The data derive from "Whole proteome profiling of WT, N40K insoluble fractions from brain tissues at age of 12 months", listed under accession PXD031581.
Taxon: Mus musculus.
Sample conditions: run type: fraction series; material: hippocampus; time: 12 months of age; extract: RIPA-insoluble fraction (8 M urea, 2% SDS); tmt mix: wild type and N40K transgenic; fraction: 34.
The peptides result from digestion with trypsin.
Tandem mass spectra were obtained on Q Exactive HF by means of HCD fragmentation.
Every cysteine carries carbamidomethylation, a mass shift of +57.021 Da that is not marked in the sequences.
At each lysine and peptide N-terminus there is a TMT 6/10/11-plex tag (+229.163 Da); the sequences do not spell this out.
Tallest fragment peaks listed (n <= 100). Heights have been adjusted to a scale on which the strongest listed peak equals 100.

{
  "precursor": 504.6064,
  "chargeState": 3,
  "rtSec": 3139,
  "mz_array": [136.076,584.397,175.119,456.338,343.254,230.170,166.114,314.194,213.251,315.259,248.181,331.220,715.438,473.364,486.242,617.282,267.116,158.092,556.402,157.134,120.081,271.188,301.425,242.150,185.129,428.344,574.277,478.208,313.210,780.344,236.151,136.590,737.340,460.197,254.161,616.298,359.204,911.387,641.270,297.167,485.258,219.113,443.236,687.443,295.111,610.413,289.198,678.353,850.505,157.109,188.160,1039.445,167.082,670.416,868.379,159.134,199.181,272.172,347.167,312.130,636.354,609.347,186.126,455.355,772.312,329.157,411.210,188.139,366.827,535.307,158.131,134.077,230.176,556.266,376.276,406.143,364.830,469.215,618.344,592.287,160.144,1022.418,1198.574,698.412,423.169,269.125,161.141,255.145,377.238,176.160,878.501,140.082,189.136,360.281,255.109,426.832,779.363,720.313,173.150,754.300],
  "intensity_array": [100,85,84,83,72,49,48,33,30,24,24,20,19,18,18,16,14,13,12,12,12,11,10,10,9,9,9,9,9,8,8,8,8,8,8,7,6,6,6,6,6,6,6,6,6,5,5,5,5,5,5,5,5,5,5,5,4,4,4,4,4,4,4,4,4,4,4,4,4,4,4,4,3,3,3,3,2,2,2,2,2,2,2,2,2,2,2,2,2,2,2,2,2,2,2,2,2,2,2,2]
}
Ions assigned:
175.119: y1 +R
331.220: y2 +R
166.114: y2^2+
343.254: b1 +L
456.338: b2 +I
584.397: b3 +Q
715.438: b4 +M
878.501: b5 +Y
157.109: y1-18
158.092: y1-17
313.210: y2-18
314.194: y2-17
485.258: y4-18
486.242: y4-17
616.298: y5-18
617.282: y5-17
779.363: y6-18
780.344: y6-17
911.387: y7-17
1039.445: y8-17
698.412: b4-17
315.259: a1
428.344: a2
556.402: a3
687.443: a4
850.505: a5
242.150: int. IQ
267.116: int. MY-28
295.111: int. MY
329.157: int. GDR
423.169: int. QMY
460.197: int. MGDR
136.076: Imm-Y
230.170: whole tag
Proposed peptide: LIQMYMGDRR
Reliability: very strong, 99%
Monoisotopic mass: 1510.7951 Da
Explained intensity: 69%
Bonds covered: 7 of 9
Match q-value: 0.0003
Source protein: Rho GTPase-activating protein 39 (Arhgap39, P59281)
Protein's organism: Mus musculus
Observed mass: 1510.797 Da